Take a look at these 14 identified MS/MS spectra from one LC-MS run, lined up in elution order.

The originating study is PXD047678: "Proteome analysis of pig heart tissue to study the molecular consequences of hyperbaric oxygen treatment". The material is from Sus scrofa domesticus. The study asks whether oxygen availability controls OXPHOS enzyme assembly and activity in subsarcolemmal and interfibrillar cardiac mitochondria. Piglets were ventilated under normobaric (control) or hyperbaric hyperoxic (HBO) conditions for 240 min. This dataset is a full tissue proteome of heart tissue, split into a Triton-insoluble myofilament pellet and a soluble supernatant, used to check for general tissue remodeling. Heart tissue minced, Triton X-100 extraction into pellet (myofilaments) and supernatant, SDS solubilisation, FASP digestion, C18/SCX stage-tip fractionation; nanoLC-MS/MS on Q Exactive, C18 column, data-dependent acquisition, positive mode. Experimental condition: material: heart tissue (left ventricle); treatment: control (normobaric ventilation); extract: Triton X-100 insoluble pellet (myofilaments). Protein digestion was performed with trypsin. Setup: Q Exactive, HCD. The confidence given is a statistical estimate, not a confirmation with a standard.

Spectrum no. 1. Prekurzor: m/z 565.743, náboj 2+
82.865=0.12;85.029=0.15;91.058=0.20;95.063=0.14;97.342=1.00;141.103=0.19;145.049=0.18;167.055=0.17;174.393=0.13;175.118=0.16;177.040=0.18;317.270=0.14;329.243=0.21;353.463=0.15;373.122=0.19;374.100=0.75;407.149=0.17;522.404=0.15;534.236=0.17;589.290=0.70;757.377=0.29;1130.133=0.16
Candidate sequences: {"[Gln->pyro-Glu]-QDM[Oxidation]PAPESTR": "90%"}
Intensity explained: 33%
Bonds covered: 3 of 9
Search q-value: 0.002
Ion assignments:
- 175.118: y1
- 374.100: b3
- 589.290: y5
- 757.377: y7

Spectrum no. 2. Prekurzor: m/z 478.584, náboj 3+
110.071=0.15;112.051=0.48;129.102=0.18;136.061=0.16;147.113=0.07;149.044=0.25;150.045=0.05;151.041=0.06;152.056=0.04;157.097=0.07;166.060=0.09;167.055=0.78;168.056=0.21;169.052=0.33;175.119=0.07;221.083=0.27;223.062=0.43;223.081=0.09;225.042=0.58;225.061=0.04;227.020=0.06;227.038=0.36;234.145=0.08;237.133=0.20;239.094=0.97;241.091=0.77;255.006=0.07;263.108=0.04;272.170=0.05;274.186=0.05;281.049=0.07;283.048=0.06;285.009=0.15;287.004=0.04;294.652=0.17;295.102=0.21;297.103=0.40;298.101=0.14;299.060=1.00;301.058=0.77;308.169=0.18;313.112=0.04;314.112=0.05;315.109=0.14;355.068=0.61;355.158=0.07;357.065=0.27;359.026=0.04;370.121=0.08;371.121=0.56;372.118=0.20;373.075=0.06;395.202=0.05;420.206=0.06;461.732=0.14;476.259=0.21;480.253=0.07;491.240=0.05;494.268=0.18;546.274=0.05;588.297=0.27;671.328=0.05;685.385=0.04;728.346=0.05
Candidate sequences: {"VHAVSPPGTPAGESK": "90%"}
Intensity explained: 15%
Bonds covered: 8 of 14
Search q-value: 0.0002
From protein: 14 kDa phosphohistidine phosphatase (PHPT1, P59083)
Ion assignments:
- 110.071: H immonium
- 129.102: y1-H2O
- 147.113: y1
- 234.145: y2
- 237.133: b2
- 294.652: y6^2
- 308.169: b3
- 420.206: y4
- 461.732: y10-H2O^2
- 476.259: b5-H2O
- 491.240: y5
- 494.268: b5
- 588.297: y6
- 671.328: y7-H2O
- 728.346: y8-H2O

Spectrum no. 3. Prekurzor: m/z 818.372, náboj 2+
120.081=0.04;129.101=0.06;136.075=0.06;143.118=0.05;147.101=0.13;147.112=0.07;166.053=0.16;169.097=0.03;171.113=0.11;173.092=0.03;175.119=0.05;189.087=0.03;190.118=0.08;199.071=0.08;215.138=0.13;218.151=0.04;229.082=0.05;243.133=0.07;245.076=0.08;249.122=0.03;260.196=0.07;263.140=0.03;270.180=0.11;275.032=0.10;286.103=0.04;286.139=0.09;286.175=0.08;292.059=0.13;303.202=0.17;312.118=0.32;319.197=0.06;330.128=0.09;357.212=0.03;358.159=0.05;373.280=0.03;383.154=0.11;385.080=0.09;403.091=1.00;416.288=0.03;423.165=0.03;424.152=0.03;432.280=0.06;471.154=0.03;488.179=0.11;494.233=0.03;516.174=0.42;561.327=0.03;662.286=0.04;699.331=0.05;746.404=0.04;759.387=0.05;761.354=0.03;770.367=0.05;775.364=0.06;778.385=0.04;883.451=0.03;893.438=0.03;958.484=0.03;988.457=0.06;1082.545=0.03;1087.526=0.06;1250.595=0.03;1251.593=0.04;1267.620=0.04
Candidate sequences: {"LEEEEEMNAELTAK": "90%"}
Intensity explained: 10%
Bonds covered: 7 of 13
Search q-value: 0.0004
From protein: Myosin-7 (LOC100736765, A0A8D1U0A1)
Ion assignments:
- 129.101: y1-H2O
- 147.112: y1
- 215.138: a2
- 218.151: y2
- 243.133: b2
- 319.197: y3
- 432.280: y4
- 561.327: y5
- 746.404: y7

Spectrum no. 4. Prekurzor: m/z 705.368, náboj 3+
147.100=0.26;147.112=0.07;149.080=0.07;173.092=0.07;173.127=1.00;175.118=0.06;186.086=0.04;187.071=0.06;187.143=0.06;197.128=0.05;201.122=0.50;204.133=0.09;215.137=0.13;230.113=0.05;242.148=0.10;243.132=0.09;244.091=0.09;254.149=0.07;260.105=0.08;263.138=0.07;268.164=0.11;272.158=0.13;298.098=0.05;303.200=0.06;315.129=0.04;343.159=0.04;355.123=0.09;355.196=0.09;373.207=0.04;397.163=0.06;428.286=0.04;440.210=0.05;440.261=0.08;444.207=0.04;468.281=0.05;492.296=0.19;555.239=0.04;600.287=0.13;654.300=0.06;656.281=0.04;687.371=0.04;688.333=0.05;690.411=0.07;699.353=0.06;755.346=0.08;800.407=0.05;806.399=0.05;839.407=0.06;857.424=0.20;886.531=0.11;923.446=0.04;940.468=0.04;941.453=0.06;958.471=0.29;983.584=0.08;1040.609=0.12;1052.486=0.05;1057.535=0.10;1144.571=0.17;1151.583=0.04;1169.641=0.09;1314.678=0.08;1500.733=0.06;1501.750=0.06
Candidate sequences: {"TVATLQGEGLSVTGTVC[Carbamidomethyl]HVGK": "99%"}
Intensity explained: 66%
Bonds covered: 16 of 20
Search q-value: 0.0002
Ion assignments:
- 147.112: y1
- 173.092: internal AT
- 173.127: a2
- 186.086: internal QG
- 187.071: internal GE
- 187.143: internal TL-CO
- 197.128: internal TL-H2O
- 201.122: b2
- 204.133: y2
- 215.137: internal TL
- 242.148: internal LQ
- 244.091: internal GEG
- 254.149: b3-H2O
- 260.105: internal VC[Carbamidomethyl]
- 272.158: b3
- 303.200: y3
- 315.129: internal QGE
- 355.196: b4-H2O
- 373.207: b4
- 397.163: internal VC[Carbamidomethyl]H
- 440.261: y4
- 468.281: b5-H2O
- 600.287: y5
- 699.353: y6
- 800.407: b8
- 806.399: y16-NH3^2
- 839.407: y8-H2O
- 857.424: b9
- 940.468: y9-H2O
- 941.453: y9-NH3
- 958.471: y9
- 1057.535: b11
- 1144.571: y11
- 1314.678: b14
- 1500.733: y15

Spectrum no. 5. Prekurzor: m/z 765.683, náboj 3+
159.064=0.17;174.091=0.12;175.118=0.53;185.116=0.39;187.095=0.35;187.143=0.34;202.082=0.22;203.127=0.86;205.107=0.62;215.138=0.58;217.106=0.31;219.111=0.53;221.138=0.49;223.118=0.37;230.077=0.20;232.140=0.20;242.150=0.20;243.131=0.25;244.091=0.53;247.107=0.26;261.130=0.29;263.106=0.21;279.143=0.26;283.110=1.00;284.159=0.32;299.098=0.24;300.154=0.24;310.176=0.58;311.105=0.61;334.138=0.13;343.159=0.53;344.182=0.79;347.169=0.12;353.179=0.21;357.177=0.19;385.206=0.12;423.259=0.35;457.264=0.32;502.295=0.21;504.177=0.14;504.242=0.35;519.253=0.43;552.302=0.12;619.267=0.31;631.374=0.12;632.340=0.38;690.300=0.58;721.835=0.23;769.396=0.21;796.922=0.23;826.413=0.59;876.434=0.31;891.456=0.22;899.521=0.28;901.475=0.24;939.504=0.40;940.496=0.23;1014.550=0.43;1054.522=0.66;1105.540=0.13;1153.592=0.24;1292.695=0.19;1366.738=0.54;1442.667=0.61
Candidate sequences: {"M[Oxidation]YSGGELVC[Carbamidomethyl]EVDLGHLSAEGR": "99%"}
Intensity explained: 35%
Bonds covered: 11 of 20
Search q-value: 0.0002
Ion assignments:
- 175.118: y1
- 202.082: internal SGG
- 232.140: y2
- 244.091: internal GGE
- 247.107: b2-CH4SO
- 283.110: a2
- 300.154: internal GEL
- 311.105: b2
- 334.138: b3-CH4SO
- 357.177: internal GGEL
- 385.206: y7^2
- 504.177: internal C[Carbamidomethyl]EVD
- 519.253: y5
- 632.340: y6
- 721.835: y13^2
- 769.396: y7
- 826.413: y8
- 939.504: y9
- 1054.522: y10
- 1153.592: y11
- 1442.667: y13

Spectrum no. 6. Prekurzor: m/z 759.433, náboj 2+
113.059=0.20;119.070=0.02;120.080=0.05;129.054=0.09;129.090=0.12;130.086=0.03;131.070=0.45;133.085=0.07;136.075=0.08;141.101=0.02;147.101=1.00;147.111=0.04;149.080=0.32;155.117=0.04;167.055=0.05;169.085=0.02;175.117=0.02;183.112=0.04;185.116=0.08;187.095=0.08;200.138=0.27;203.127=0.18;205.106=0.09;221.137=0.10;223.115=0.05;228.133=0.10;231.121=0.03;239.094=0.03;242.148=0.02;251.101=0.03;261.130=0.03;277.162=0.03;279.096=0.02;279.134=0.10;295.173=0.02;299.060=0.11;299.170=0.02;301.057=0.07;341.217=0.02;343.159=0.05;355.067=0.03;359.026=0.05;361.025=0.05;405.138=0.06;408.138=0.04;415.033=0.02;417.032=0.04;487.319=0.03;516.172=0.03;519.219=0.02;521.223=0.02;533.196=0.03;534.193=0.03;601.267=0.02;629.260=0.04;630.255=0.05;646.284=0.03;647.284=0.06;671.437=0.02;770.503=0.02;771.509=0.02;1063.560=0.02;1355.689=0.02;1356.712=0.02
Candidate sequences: {"NIDYEIVAINLIK": "90%"}
Intensity explained: 13%
Bonds covered: 6 of 12
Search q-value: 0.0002
Ion assignments:
- 130.086: y1-NH3
- 136.075: Y immonium
- 147.111: y1
- 200.138: a2
- 228.133: b2
- 343.159: b3
- 487.319: y4
- 671.437: y6
- 770.503: y7

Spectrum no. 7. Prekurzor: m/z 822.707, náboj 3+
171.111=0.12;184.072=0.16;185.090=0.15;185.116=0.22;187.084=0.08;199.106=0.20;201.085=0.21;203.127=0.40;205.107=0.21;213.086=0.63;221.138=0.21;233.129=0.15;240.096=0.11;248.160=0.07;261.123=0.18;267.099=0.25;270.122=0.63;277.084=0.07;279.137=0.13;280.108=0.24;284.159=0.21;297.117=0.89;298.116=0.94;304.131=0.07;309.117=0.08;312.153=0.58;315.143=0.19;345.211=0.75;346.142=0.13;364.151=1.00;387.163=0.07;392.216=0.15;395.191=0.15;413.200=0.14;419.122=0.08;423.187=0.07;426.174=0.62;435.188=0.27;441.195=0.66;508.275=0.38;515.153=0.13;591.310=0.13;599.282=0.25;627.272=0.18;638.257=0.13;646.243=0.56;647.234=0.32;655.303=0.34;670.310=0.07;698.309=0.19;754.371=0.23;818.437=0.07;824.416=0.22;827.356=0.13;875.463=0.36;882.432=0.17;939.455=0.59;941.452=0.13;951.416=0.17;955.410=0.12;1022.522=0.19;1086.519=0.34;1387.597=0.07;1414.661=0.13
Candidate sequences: {"[Gln->pyro-Glu]-QWQPDVEWAEQFGGAVM[Oxidation]YPTK": "99%"}
Intensity explained: 46%
Bonds covered: 12 of 20
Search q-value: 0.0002
Ion assignments:
- 248.160: y2
- 270.122: a2
- 280.108: b2-H2O
- 298.116: b2
- 312.153: internal PDV
- 345.211: y3
- 387.163: internal EWA
- 426.174: b3
- 441.195: internal PDVE
- 508.275: y4
- 591.310: y5-CH4SO
- 599.282: y11-NH3^2
- 627.272: internal PDVEW
- 638.257: b5
- 655.303: y5
- 698.309: internal PDVEWA
- 754.371: y6
- 818.437: y8-CH4SO
- 882.432: y8
- 939.455: y9
- 1022.522: y10-CH4SO
- 1086.519: y10
- 1414.661: y13

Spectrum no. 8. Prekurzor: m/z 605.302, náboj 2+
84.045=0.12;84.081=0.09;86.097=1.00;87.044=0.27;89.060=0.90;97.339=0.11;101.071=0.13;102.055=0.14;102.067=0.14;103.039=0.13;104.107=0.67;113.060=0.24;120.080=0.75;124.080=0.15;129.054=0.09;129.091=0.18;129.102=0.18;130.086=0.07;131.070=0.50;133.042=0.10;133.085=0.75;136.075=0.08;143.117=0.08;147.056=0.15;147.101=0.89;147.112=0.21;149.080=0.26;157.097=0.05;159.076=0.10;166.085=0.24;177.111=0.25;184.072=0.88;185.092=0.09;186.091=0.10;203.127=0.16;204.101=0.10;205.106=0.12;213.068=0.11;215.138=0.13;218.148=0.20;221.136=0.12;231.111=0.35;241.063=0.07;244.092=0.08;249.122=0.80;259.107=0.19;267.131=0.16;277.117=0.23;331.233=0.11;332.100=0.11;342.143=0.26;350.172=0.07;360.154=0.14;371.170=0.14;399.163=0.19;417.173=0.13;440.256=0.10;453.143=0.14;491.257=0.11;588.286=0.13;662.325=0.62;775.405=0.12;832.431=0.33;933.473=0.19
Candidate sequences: {"EFTGLGNC[Carbamidomethyl]LAK": "99%"}
Intensity explained: 38%
Bonds covered: 8 of 10
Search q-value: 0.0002
From protein: ADP/ATP translocase (ANT1, Q9XS69)
Ion assignments:
- 84.045: E-H2O immonium
- 84.081: K-NH3 immonium
- 86.097: L/I immonium
- 102.055: a1
- 120.080: F immonium
- 129.102: y1-H2O
- 130.086: y1-NH3
- 133.042: C(cam) immonium
- 147.112: y1
- 218.148: y2
- 249.122: a2
- 259.107: b2-H2O
- 277.117: b2
- 331.233: y3
- 332.100: internal GNC[Carbamidomethyl]
- 350.172: a3
- 360.154: b3-H2O
- 417.173: b4-H2O
- 491.257: y4
- 662.325: y6
- 775.405: y7
- 832.431: y8
- 933.473: y9

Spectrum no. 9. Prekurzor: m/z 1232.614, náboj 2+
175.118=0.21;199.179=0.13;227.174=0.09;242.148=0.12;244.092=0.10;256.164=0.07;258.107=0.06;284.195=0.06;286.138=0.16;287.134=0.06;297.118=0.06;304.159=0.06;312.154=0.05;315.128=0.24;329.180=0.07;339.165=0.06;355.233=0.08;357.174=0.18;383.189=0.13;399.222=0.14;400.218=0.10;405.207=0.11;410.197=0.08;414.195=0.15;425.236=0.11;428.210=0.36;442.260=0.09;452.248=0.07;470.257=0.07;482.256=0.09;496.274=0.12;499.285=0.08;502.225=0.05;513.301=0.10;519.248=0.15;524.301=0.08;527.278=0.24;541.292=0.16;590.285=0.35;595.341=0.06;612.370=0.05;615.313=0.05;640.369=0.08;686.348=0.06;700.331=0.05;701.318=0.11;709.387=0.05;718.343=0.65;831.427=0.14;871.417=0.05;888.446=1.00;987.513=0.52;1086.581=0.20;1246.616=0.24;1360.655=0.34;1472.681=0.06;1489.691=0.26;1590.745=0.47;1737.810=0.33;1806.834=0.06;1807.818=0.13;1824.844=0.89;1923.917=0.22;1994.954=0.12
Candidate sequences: {"LLGDAAVSFTENC[Carbamidomethyl]VVGIQANTER": "99%"}
Intensity explained: 82%
Bonds covered: 21 of 22
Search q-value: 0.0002
Ion assignments:
- 175.118: y1
- 199.179: a2
- 227.174: b2
- 242.148: internal IQ
- 244.092: internal EN
- 256.164: internal VVG
- 258.107: internal DAA
- 284.195: b3
- 286.138: internal LGD
- 287.134: y2-NH3
- 304.159: y2
- 315.128: internal GDAA
- 329.180: internal AAVS
- 357.174: internal LGDA
- 399.222: b4
- 405.207: y3
- 442.260: a5
- 452.248: b5-H2O
- 470.257: b5
- 502.225: y4-NH3
- 513.301: a6
- 519.248: y4
- 541.292: b6
- 590.285: y5
- 612.370: a7
- 640.369: b7
- 700.331: y6-H2O
- 701.318: y6-NH3
- 709.387: b8-H2O
- 718.343: y6
- 831.427: y7
- 871.417: y8-NH3
- 888.446: y8
- 987.513: y9
- 1086.581: y10
- 1246.616: y11
- 1360.655: y12
- 1472.681: y13-NH3
- 1489.691: y13
- 1590.745: y14
- 1737.810: y15
- 1806.834: y16-H2O
- 1807.818: y16-NH3
- 1824.844: y16
- 1923.917: y17
- 1994.954: y18

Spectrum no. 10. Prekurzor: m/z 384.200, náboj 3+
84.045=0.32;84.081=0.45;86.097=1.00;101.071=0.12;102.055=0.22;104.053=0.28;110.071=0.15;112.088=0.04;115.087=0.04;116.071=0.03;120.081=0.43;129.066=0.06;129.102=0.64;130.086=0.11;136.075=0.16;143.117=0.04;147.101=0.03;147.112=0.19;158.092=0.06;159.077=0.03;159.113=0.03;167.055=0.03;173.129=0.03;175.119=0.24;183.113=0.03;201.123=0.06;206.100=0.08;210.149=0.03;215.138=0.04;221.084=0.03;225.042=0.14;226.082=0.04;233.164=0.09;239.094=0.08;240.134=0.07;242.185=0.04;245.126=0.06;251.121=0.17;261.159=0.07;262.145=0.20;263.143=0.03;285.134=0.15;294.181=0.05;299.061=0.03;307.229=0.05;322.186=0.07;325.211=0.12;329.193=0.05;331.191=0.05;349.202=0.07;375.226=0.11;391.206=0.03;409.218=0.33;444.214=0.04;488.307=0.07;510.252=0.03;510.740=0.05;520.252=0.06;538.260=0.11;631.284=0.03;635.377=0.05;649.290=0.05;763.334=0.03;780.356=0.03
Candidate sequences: {"LKENQEFSR": "99%"}
Intensity explained: 48%
Bonds covered: 5 of 8
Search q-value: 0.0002
Ion assignments:
- 84.045: E-H2O immonium
- 84.081: K-NH3 immonium
- 86.097: L/I immonium
- 101.071: Q immonium
- 102.055: E immonium
- 112.088: R-NH3 immonium
- 120.081: F immonium
- 158.092: y1-NH3
- 175.119: y1
- 242.185: b2
- 245.126: y2-NH3
- 391.206: y3-H2O
- 409.218: y3
- 510.252: y8-H2O^2
- 510.740: y8-NH3^2
- 520.252: y4-H2O
- 538.260: y4
- 649.290: y5-NH3
- 763.334: y6-NH3
- 780.356: y6

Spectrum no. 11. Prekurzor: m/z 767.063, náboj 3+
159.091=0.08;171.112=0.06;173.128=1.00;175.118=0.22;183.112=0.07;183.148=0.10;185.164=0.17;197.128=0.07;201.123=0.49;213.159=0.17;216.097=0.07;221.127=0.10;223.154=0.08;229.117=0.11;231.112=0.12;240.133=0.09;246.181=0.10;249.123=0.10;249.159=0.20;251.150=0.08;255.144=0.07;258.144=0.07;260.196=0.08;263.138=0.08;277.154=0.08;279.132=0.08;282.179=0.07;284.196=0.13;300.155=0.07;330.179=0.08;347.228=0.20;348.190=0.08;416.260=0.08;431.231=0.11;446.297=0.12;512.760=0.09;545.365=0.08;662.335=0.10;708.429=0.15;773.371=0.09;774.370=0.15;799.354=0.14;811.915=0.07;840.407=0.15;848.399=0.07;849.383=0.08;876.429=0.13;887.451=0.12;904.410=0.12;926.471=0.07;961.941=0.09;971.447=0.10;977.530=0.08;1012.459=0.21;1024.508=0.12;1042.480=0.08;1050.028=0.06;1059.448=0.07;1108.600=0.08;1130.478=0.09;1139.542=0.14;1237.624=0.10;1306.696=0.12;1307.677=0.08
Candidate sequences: {"SIFTVEGAEKEDEGVYVVTVK": "99%"}
Intensity explained: 36%
Bonds covered: 10 of 20
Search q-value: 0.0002
Ion assignments:
- 173.128: a2
- 183.112: b2-H2O
- 201.123: b2
- 246.181: y2
- 330.179: b3-H2O
- 347.228: y3
- 348.190: b3
- 431.231: b4-H2O
- 446.297: y4
- 545.365: y5
- 708.429: y6
- 811.915: y15^2
- 876.429: y16^2
- 1050.028: y19^2
- 1237.624: y11

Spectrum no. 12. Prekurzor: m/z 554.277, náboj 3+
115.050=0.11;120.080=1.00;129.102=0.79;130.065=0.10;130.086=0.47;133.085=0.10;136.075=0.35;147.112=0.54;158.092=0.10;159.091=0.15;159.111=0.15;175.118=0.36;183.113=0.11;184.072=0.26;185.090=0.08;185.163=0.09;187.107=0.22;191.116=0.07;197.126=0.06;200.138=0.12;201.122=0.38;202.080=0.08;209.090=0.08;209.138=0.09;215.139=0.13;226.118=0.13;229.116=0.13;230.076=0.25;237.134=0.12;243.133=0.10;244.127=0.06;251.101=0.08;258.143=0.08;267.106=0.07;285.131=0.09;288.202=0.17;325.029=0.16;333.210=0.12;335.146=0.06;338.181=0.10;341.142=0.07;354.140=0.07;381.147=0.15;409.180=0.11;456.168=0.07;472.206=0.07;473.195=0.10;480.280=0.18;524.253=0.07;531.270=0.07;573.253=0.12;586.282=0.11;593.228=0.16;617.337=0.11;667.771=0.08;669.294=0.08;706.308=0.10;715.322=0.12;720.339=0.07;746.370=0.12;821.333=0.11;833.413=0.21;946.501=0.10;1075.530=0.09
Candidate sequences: {"NDKDIELSEHFSVK": "99%"}
Intensity explained: 45%
Bonds covered: 10 of 13
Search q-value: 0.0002
Ion assignments:
- 120.080: F immonium
- 129.102: y1-H2O
- 130.086: y1-NH3
- 147.112: y1
- 202.080: a2
- 230.076: b2
- 285.131: b5-NH3^2
- 333.210: y3
- 341.142: b3-NH3
- 354.140: internal SEH
- 456.168: b4-NH3
- 473.195: b4
- 480.280: y4
- 586.282: b5
- 617.337: y5
- 715.322: b6
- 746.370: y6
- 833.413: y7
- 946.501: y8
- 1075.530: y9

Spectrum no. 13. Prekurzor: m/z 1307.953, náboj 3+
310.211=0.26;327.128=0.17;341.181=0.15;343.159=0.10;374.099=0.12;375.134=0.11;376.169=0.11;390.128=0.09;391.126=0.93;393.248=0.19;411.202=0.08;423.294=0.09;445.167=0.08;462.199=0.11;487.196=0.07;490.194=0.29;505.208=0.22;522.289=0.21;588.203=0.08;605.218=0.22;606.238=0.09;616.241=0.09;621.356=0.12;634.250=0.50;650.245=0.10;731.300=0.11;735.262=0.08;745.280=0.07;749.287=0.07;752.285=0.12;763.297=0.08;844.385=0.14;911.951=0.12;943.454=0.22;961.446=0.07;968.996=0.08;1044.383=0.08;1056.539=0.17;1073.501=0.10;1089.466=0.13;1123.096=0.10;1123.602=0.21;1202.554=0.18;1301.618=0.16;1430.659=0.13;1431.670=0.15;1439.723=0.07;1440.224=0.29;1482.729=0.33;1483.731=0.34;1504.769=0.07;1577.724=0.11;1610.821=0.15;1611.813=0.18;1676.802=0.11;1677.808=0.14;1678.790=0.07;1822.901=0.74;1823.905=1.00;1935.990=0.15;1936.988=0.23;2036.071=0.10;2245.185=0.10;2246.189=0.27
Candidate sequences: {"M[Oxidation]NEVDFYEPFMEEPIVIPDKPYTEEEIVEFVK": "90%"}
Intensity explained: 69%
Bonds covered: 13 of 31
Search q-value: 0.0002
Ion assignments:
- 310.211: internal PIV
- 327.128: b3-CH4SO
- 341.181: internal PDK
- 343.159: internal NEV
- 374.099: b3-NH3
- 376.169: internal PFM
- 390.128: internal MEE
- 391.126: b3
- 393.248: y3
- 423.294: internal PIVI
- 462.199: a4
- 490.194: b4
- 505.208: internal EPFM
- 522.289: y4
- 605.218: b5
- 621.356: y5
- 634.250: internal PFMEE
- 731.300: internal PFMEEP
- 735.262: b6-NH3
- 752.285: b6
- 911.951: y15^2
- 1044.383: b8
- 1123.096: y19^2
- 1123.602: y19^2 isotope
- 1439.723: y24^2
- 1482.729: y12
- 1483.731: y12 isotope
- 1610.821: y13
- 1611.813: y13 isotope
- 1822.901: y15
- 1823.905: y15 isotope
- 1935.990: y16
- 1936.988: y16 isotope
- 2245.185: y19

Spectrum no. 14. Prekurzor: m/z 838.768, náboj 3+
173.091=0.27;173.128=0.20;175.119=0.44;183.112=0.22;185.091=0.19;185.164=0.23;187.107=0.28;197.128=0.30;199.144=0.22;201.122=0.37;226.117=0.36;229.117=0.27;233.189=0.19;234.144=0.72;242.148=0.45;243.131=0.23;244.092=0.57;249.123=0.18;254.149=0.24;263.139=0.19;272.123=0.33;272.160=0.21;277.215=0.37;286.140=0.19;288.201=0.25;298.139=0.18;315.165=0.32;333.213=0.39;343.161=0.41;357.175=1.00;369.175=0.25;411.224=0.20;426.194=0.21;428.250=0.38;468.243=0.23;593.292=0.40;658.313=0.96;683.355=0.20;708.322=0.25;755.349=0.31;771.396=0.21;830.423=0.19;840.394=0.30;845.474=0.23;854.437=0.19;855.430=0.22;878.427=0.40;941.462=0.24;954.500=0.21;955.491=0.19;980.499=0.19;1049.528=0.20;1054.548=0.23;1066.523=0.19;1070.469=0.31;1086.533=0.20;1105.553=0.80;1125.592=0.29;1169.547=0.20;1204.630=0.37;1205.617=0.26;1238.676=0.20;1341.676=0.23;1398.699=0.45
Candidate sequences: {"LGADVTAVEFLGHVGGIGIDMEVSK": "90%"}
Intensity explained: 36%
Bonds covered: 11 of 24
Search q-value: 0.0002
Ion assignments:
- 234.144: y2
- 242.148: b3
- 244.092: internal GAD
- 254.149: internal VTA-H2O
- 272.160: internal VTA
- 286.140: internal ADV
- 333.213: y3
- 343.161: internal GADV
- 357.175: b4
- 593.292: y5
- 708.322: y6
- 878.427: y8
- 1105.553: y11
- 1204.630: y12
- 1341.676: y13
- 1398.699: y14